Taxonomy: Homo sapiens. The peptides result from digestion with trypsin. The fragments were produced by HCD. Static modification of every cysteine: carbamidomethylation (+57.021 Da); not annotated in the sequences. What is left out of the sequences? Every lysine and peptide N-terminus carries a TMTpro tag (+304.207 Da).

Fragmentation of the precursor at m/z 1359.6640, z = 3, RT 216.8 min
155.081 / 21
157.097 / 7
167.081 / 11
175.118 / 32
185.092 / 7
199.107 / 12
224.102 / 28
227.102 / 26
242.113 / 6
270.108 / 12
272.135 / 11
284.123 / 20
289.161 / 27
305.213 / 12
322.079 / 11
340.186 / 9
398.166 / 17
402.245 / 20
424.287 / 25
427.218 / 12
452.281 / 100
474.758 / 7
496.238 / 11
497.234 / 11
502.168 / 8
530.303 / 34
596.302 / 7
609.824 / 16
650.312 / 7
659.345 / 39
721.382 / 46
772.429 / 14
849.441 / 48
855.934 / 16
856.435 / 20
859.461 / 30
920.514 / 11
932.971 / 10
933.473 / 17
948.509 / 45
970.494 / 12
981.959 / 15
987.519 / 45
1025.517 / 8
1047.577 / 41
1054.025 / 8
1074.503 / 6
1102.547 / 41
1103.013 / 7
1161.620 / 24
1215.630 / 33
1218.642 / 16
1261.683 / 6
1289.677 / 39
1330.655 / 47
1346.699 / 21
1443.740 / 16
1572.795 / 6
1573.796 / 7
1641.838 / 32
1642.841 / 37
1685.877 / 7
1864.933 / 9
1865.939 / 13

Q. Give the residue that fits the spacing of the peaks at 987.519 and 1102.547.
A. Peak-to-peak difference 115.028; matches aspartate (D), residue mass 115.027.

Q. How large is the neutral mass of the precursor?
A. From (m/z − 1.00728) × 3 we get 4075.970 Da.

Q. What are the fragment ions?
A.
ion	m/z
y1	175.118
y2	289.161
y3	402.245
y4	530.303
y5	659.345
y6	772.429
y7	859.461
y8	987.519
y9	1102.547
y10	1215.630
y11	1330.655
y14	1641.838
y17++	981.959
b1	452.281
b4	721.382
b5	849.441
b6	948.509
b7	1047.577
b8	1161.620
b9	1218.642
b10	1289.677
b11	1346.699
b12	1443.740
b13	1572.795
b14	1685.877
y2-NH3	272.135
y8-NH3	970.494
y15-H3PO4++	855.934
y17-H3PO4	1864.933
y17-H3PO4++	932.971
a1	424.287
a6	920.514
a10	1261.683
PG internal	155.081
PS-CO internal	157.097
PS-H2O internal	167.081
PS internal	185.092
PT internal	199.107
GPS-H2O internal	224.102
PE internal	227.102
GPS internal	242.113
PGD internal	270.108
GPE internal	284.123
PGS(+79.97) internal	322.079
PEL internal	340.186
PGDQ internal	398.166
PELS internal	427.218
PGDQV internal	497.234
PGDQVV internal	596.302
tag ion	305.213
y15-H3PO4++ 13C	856.435
y17-H3PO4++ 13C	933.473
b13 13C	1573.796
y14 13C	1642.841
y17-H3PO4 13C	1865.939

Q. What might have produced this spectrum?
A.
1. FPGDQVVNGAGPELSTGPSPGS(+79.97)PTLDIDQSIEQLNR	98%

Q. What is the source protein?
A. Tensin-3 (TNS3, Q68CZ2), residues 669 to 704.

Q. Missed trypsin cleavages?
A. No missed sites.